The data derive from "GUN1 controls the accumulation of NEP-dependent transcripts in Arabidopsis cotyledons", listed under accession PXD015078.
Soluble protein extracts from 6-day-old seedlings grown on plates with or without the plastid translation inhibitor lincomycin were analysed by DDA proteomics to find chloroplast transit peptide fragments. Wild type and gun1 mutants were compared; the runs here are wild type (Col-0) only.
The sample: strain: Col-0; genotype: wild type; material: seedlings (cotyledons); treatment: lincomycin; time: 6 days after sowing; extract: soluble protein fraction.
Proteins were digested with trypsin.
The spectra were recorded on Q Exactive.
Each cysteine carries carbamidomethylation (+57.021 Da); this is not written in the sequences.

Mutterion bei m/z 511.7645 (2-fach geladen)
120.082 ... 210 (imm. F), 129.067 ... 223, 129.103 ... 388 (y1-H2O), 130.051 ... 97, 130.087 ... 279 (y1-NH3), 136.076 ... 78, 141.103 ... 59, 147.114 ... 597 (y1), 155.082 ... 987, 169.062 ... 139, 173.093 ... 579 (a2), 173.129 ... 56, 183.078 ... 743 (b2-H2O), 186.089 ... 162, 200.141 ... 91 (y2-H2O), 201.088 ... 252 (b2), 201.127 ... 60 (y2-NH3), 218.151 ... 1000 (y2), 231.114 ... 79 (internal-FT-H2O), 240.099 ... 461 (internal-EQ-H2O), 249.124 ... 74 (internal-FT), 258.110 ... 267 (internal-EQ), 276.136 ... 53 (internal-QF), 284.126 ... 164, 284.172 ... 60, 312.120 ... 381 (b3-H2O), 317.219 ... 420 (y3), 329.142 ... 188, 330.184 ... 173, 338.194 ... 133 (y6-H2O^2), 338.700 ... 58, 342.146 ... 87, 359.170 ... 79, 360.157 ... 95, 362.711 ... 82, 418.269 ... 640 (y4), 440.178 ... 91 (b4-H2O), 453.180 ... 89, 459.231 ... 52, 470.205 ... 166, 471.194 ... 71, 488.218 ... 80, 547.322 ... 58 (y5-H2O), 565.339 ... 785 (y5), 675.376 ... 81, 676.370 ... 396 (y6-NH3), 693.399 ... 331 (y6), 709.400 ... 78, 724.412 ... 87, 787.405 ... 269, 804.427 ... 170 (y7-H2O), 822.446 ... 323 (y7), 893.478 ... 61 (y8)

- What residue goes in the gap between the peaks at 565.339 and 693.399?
  Spacing 128.060 -> glutamine (Q), residue mass 128.059.

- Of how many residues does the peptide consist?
  It has 9 residues.

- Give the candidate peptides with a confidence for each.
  {"EAEQFTVAK": 0.99}